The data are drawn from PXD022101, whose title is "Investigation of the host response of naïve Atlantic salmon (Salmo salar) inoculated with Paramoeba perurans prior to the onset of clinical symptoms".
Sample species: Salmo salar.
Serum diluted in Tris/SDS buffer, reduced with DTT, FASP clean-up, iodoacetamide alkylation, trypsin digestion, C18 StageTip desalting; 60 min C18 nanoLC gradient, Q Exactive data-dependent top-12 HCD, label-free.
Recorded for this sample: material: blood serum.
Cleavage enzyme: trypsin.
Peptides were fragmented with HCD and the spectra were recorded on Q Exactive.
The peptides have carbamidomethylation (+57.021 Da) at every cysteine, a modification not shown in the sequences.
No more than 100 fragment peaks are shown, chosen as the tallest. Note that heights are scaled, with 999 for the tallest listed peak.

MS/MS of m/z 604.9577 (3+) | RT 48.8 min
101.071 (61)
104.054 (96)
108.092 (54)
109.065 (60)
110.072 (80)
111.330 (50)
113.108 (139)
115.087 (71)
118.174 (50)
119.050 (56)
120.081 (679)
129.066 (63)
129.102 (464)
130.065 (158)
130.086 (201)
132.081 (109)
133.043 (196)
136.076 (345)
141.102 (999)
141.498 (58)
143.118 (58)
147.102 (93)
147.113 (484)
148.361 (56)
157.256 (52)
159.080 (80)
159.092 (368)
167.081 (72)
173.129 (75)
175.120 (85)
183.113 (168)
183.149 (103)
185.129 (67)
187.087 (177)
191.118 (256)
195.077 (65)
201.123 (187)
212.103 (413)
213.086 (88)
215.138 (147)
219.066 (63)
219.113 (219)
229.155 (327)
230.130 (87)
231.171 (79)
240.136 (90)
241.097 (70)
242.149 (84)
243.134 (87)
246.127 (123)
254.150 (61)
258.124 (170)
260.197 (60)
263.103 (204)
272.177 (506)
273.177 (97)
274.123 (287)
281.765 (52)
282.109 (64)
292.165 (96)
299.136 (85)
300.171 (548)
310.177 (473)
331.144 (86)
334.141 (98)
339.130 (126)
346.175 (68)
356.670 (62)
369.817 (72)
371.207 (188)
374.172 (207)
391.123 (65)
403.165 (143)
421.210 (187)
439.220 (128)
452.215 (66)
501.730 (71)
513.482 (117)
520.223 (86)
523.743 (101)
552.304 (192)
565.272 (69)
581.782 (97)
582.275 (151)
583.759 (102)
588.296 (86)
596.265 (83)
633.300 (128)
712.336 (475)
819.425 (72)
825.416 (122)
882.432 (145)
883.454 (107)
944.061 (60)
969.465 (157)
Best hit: IWAFDPNSGLCLEYK (almost certain, 99%)
Mods: only the fixed ones
Molecular formula: C84H121N19O24S
Calculated monoisotopic mass: 1811.8553 Da
Protein match: Protein AMBP (AMBP, B5XD04)
Assignments: imm. F 120.08, y1-H2O 129.10, y1-NH3 130.09, imm. C(cam) 133.04, imm. Y 136.08, y1 147.11, imm. W 159.09, a2 272.18, y2-H2O 292.17, int. PNS 299.14, b2 300.17, y2 310.18, int. GLC 331.14, int. AFD 334.14, y5^2 356.67, b3 371.21, int. CLE 403.17, y3-H2O 421.21, y3 439.22, y4 552.30, y10-H2O^2 581.78, y10-NH3^2 582.28, b5 633.30, y5 712.34, y6 825.42, y7 882.43, y8 969.47